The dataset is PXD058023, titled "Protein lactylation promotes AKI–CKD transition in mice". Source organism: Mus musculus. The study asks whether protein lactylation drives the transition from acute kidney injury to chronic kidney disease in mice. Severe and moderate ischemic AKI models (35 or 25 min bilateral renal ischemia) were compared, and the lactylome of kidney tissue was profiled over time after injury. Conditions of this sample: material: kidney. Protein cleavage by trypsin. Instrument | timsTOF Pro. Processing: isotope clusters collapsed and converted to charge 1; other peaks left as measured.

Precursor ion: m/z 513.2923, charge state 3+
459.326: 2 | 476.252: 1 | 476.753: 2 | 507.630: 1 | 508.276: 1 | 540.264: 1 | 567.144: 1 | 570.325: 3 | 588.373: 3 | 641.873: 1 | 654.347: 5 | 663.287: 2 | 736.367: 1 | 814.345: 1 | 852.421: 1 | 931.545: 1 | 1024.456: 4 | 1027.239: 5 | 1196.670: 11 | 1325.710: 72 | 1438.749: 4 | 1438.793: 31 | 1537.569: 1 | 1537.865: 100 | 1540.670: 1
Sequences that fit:
1. VLEGHAEK[+86.0368]EALKK (confidence 90%)
PTMs: hydroxyisobutyrylation on K8; Elemental formula: C68H116N18O22; Intensity explained: 89%; Cleavages seen: 8 of 12; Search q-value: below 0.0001; Neutral mass: 1536.855 Da
Peak annotations:
prec: 1537.87
y(11): 1325.71
y(12): 1438.79
y(10): 1196.67
y(11)-H2O(2+): 654.35
y(9)(2+): 570.33
y(5): 588.37
y(4): 459.33
b(7): 736.37
y(7): 931.55